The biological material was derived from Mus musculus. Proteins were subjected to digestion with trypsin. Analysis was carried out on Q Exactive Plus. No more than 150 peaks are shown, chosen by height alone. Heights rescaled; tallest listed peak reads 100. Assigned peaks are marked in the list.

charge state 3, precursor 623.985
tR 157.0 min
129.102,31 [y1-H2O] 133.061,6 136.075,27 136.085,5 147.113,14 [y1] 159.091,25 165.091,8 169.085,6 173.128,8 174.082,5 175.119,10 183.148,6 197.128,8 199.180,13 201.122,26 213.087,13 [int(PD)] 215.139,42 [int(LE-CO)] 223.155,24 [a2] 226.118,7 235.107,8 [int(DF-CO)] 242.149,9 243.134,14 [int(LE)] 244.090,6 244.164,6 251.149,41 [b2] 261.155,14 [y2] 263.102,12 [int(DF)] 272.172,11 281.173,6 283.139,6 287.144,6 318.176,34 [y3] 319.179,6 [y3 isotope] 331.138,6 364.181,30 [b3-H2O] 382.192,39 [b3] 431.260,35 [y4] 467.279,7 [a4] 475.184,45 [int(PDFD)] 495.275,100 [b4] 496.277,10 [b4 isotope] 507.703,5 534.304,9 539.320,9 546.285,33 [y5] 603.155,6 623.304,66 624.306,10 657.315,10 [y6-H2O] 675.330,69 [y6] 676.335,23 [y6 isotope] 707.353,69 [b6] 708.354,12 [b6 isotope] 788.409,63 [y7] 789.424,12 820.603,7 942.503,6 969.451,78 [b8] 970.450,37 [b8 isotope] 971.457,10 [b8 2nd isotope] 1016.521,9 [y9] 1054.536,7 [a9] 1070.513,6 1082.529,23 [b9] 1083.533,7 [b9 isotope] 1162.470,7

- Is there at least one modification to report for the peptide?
  No, there is none to report.

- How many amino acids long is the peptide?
  16 amino acid residues.

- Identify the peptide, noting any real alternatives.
  1. HLMLPDFDLLEDIGNK | 99%

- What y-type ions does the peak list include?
  y1, y2, y3, y4, y5, y6, y7 and y9.

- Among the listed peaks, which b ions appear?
  b2, b3, b4, b6, b8 and b9.

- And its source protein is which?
  X-ray repair cross-complementing protein 5 (Xrcc5, P27641), residues 82 to 97.